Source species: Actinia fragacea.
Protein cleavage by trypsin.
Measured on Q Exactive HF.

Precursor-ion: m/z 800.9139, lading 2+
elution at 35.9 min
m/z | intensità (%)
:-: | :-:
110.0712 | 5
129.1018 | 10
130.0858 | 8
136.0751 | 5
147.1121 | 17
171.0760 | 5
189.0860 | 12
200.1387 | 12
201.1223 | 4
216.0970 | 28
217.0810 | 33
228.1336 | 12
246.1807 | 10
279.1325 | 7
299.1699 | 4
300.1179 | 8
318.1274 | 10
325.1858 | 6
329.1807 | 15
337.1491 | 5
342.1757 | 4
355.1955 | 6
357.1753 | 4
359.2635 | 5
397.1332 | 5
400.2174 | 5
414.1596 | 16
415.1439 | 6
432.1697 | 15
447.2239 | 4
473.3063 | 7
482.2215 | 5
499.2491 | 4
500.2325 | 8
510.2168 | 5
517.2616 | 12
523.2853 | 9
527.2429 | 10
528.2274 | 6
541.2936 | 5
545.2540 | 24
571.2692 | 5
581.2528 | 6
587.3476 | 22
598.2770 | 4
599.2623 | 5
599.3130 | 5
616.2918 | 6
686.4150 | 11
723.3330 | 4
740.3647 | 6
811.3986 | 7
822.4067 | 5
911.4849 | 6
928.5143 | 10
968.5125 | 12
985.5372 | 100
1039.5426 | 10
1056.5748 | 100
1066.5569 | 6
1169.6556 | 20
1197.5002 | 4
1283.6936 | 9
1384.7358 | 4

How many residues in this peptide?
It has 15 residues.

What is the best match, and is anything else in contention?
{"SETNLAGQNVNNLVK": 0.90}

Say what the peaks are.
129.1018: y1-H2O | 130.0858: y1-NH3 | 147.1121: y1 | 189.0860: a2 | 200.1387: int. NL-CO | 216.0970: int. TN | 217.0810: b2 | 228.1336: int. NL | 246.1807: y2 | 299.1699: int. NLA | 300.1179: b3-H2O | 318.1274: b3 | 329.1807: int. TNL | 342.1757: int. QNV | 359.2635: y3 | 400.2174: int. TNLA | 414.1596: b4-H2O | 415.1439: b4-NH3 | 432.1697: b4 | 473.3063: y4 | 517.2616: a5 | 527.2429: b5-H2O | 528.2274: b5-NH3 | 545.2540: b5 | 587.3476: y5 | 598.2770: b6-H2O | 599.2623: b6-NH3 | 616.2918: b6 | 686.4150: y6 | 911.4849: y8-NH3 | 928.5143: y8 | 968.5125: y9-NH3 | 985.5372: y9 | 1039.5426: y10-NH3 | 1056.5748: y10 | 1169.6556: y11 | 1283.6936: y12 | 1384.7358: y13

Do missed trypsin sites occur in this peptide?
None present.